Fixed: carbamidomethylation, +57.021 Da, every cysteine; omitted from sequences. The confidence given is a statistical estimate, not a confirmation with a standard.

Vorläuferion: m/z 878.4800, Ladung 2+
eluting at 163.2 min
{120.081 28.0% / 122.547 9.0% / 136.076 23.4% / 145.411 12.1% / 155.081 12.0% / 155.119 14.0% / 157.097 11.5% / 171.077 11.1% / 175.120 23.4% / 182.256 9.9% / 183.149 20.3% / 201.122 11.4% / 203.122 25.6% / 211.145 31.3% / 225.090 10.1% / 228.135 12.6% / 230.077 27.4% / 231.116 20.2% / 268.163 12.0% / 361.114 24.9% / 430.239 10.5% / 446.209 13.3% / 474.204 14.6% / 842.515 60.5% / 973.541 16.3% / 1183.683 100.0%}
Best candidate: VMDNLPLMPGLTSLVR (prob. 0.90)
Modifications: none
Error: +1.8 ppm
Matched intensity: 73%
Cleavages seen: 5 of 15
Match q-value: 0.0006
Residues the ladder does not order: V1-M2, D3-L5, P6-L7, P9-V15
Peak identities: 175.120: y1; 842.515: y8; 973.541: y9; 1183.683: y11; 231.116: b2; 203.122: a2; 155.081: PG internal; 183.149: LP-CO internal; 201.122: SL internal; 211.145: LP internal; 228.135: NL internal; 230.077: DN internal; 268.163: PGL internal; 361.114: MDN internal; 474.204: MDNL internal

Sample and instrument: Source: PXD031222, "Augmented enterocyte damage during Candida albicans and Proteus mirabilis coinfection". Species in the dataset: Candida albicans and Proteus mirabilis HI4320. Sample details: strain: HI4320; medium: KBM cell culture medium; treatment: none (unconditioned medium); time: 5 h. Enzyme: trypsin. MS used: Q Exactive HF.